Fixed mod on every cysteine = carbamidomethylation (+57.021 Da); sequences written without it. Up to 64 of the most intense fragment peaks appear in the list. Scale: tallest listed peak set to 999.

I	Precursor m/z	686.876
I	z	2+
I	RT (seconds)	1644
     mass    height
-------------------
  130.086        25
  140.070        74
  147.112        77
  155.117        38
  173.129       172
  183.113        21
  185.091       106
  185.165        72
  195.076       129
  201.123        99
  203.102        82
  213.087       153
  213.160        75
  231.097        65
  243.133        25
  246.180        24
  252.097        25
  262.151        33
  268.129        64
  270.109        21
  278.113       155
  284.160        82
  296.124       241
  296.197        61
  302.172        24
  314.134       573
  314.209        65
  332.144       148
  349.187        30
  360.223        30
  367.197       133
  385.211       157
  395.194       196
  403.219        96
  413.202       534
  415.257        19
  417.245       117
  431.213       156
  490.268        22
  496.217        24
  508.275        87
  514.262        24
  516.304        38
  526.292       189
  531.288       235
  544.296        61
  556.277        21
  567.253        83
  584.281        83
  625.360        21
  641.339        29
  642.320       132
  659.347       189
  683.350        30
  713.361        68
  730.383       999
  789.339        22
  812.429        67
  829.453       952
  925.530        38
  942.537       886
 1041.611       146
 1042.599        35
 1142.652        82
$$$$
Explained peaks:
  130.09 y1-NH3
  147.11 y1
  173.13 internal TV-CO
  183.11 internal TV-H2O
  185.17 internal VL-CO
  201.12 internal TV
  203.10 a2
  213.09 b2-H2O
  213.16 internal VL
  231.10 b2
  246.18 y2
  284.16 internal TTV-H2O
  296.20 internal TVL-H2O
  302.17 internal TTV
  314.13 b3-H2O
  314.21 internal TVL
  332.14 b3
  360.22 y3
  403.22 a4
  413.20 b4-H2O
  415.26 internal TTVL
  417.25 y4
  431.21 b4
  514.26 y5-NH3
  516.30 a5
  526.29 b5-H2O
  531.29 y5
  544.30 b5
  625.36 b6-H2O
  642.32 y6-NH3
  659.35 y6
  713.36 y7-NH3
  730.38 y7
  812.43 y8-NH3
  829.45 y8
  942.54 y9
  1041.61 y10
  1142.65 y11
First choice: ETTVLVAQNGNVK
Estimated probability: 99%
Molecular formula: C58H101N17O21; Theoretical neutral mass: 1371.7358 Da; Bonds covered: 11 of 12; Species: Canis lupus; Residues the ladder does not order: E1-T2

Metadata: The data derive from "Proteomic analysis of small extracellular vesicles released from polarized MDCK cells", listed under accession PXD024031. The material is from Canis lupus familiaris. Serum-free media cleared by stepwise centrifugation and 0.22 µm filtration; sEVs pelleted by ultracentrifugation (P100); TCA precipitation; DTT/iodoacetic acid; trypsin; SCX and C18 tip cleanup; EASY-nLC 1200 with Q Exactive Plus, data-dependent MS/MS. Recorded for this sample: strain: MDCK; material: small extracellular vesicles (100,000 g pellet) from conditioned medium; medium: culture medium without fetal bovine serum. Enzyme used for proteolysis: trypsin.